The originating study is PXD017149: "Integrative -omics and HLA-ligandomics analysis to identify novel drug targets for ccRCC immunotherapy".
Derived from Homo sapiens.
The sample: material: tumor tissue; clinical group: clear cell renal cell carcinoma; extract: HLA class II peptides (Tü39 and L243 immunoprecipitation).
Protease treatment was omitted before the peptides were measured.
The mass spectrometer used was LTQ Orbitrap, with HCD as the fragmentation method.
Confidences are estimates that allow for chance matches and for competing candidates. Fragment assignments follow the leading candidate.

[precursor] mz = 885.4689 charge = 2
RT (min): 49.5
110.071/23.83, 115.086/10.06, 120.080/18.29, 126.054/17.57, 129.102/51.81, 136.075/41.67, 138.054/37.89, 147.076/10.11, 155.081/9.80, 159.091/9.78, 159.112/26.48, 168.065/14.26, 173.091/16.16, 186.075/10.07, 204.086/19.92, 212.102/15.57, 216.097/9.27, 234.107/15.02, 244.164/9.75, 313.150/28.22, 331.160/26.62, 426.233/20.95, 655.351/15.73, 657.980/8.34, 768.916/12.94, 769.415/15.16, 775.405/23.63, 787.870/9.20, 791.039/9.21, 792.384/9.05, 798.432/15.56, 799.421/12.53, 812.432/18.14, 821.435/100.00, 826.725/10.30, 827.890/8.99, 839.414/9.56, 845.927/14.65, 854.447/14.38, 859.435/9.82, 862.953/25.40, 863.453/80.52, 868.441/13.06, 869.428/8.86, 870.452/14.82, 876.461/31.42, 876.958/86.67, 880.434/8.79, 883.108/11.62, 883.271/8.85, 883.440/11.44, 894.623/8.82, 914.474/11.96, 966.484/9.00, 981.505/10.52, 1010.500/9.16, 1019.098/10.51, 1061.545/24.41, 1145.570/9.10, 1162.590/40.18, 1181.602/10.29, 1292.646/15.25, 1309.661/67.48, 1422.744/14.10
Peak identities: 120.080 is immonium F, 147.076 is y1, 155.081 is b2-H2O, 173.091 is b2, 212.102 is b3-H2O, 216.097 is y2-H2O, 234.107 is y2, 313.150 is b4-H2O, 331.160 is b4, 426.233 is b5-H2O, 655.351 is b12^2, 768.916 is b14^2, 769.415 is b14^2 M+1, 775.405 is y7, 799.421 is y14^2, 812.432 is b15^2, 876.461 is parent-H2O^2, 876.958 is parent-NH3^2, 914.474 is y8-NH3, 1061.545 is y9-NH3, 1162.590 is y10-NH3, 1309.661 is y11-NH3, 1422.744 is y12-NH3
Top hit: ATGTIFTFRSARLNSQ
P(correct): 90%
Alternatives: n/a
Modifications: none; Molecular formula: C77H124N24O24; Error: +0.7 ppm; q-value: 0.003; Source protein: Plasma serine protease inhibitor (SERPINA5, P05154); Protein positions: 365-380; Species: Homo sapiens; Residues the ladder does not order: A1-T2, G3-T4, I5-R9, S10-R12, L13-N14